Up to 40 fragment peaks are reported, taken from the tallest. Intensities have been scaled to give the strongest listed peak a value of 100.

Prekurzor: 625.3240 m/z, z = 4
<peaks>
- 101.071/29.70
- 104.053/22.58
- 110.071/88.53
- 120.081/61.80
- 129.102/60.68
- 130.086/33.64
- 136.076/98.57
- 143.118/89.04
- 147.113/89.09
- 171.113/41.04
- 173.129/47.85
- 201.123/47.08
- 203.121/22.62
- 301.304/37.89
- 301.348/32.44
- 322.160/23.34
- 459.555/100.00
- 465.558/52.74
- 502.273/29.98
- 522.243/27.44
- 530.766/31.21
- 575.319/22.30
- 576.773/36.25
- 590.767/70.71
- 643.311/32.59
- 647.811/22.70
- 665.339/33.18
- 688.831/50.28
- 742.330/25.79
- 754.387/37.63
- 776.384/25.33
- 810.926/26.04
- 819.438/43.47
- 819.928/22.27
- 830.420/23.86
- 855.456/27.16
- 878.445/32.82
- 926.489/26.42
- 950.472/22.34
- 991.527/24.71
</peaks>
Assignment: MRFAHIDGDHLTLLNVYHAFK
Confidence in the match: 90%
Mods: none | Formula: C115H172N32O29S | Monoisotopic mass: 2497.2689 Da | Share of listed intensity explained: 54% | Measured neutral mass: 2497.267 Da | Residues whose order the peaks leave open: M1-H5, I6-D9, L11-T12, N15-V16, H18-F20
Explained peaks: 104.053 (imm. M), 110.071 (imm. H), 120.081 (imm. F), 129.102 (y1-H2O), 130.086 (y1-NH3), 136.076 (imm. Y), 147.113 (y1), 322.160 (b5²⁺), 465.558 (b12³⁺), 502.273 (y4), 522.243 (b9²⁺), 590.767 (b10²⁺), 643.311 (b5), 665.339 (y5), 688.831 (b12-H2O²⁺), 754.387 (b13²⁺), 810.926 (b14²⁺), 878.445 (y7), 991.527 (y8)

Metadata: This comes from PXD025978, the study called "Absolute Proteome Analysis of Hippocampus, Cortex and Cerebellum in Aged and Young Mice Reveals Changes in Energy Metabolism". In terms of species, the sample is from Mus musculus. Sample details: strain: C57BL/10J; extract: SDS lysate, MED FASP LysC and trypsin digest. Protease for the digest: trypsin. Spectra were recorded on Q Exactive HF using HCD fragmentation.